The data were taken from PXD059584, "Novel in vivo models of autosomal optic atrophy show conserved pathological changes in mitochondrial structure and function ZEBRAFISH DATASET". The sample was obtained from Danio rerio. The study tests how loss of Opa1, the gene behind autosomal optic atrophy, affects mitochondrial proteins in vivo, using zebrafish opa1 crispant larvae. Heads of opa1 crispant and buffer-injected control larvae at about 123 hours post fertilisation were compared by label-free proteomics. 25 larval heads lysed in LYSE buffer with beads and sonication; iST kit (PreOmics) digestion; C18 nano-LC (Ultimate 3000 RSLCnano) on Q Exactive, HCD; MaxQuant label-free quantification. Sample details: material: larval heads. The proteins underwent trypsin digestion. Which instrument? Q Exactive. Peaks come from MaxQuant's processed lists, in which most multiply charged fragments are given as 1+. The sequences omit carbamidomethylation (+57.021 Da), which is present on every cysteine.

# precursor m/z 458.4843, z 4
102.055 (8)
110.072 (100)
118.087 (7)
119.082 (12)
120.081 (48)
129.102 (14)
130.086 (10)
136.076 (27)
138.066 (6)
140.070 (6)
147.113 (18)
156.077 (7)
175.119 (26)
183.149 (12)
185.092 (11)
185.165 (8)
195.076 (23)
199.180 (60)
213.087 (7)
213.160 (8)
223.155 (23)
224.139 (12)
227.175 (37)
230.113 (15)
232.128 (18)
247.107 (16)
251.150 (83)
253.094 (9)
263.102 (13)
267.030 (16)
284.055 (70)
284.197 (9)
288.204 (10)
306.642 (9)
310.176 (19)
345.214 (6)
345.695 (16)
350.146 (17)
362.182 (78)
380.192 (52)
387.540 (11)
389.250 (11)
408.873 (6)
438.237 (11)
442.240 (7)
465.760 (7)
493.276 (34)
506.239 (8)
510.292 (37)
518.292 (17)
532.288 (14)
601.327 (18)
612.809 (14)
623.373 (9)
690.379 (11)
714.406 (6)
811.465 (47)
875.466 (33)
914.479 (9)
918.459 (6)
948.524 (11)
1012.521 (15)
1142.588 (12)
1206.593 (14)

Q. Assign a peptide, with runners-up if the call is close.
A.
  HLEINPDHPIM(ox)ETLR [confident]

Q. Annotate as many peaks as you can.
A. H immonium 110.072 | b2 251.150 | b3-H2O 362.182 | b3 380.192 | y7-CH4SO 811.465 | b4 493.276 | y7 875.466 | y1 175.119 | a2 223.155 | y5-CH4SO 601.327 | internal PDH 350.146 | y4 518.292 | y8 1012.521 | y10++ 612.809 | y10-H2O 1206.593 | y3 389.250 | y8-CH4SO 948.524 | y7++ 438.237 | y2 288.204 | E immonium 102.055 | y10+++ 408.873

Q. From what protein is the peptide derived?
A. Heat shock protein HSP 90-beta (hsp90ab1, O57521), residues 624 to 638.

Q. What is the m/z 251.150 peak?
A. That's b2 at m/z 251.150, in other words the first 2 residues (HL), charge 1+.

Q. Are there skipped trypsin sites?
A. None were missed.

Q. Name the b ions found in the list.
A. b2, b3 and b4.